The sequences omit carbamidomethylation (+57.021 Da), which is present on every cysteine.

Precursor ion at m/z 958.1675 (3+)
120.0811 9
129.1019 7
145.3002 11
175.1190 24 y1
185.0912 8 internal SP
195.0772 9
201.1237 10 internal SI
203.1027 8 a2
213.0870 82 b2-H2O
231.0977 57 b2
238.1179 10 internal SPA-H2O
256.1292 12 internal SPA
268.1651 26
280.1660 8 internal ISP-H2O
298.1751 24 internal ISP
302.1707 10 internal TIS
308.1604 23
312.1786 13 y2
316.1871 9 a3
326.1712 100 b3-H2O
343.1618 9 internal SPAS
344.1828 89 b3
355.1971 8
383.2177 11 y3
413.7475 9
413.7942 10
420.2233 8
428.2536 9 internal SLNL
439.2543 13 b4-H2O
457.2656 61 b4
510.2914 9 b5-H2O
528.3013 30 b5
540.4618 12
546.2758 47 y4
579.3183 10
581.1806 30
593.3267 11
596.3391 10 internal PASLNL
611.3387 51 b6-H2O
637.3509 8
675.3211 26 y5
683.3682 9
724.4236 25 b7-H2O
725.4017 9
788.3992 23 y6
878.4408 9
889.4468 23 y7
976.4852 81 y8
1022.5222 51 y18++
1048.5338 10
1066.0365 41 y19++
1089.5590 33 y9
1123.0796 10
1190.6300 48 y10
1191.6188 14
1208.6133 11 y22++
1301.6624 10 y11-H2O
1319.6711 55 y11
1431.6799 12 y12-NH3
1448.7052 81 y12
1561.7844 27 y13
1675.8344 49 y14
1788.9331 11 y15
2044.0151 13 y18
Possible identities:
1. [Acetyl]-TSIIATISPASLNLEETLSTLEYAHR [0.85]
2. another sequence or form [0.15]
Theoretical neutral mass: 2871.4866 Da | Source protein: Kinesin-like protein KIF11 (KIF11, P52732) | Position in protein: 330-355 | Species: Homo sapiens | Order not fixed by the main ion series: T1-S2, T6-I7, P9-S11

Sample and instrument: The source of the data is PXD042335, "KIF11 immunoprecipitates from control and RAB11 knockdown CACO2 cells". Sample organism: Homo sapiens. Experimental condition: strain: Caco2; material: cell lysate immunoprecipitate; genotype: RAB11 knockdown; treatment: anti-KIF11 immunoprecipitation. Proteolytic enzyme: trypsin. Note that the data were acquired on Q Exactive HF with HCD fragmentation.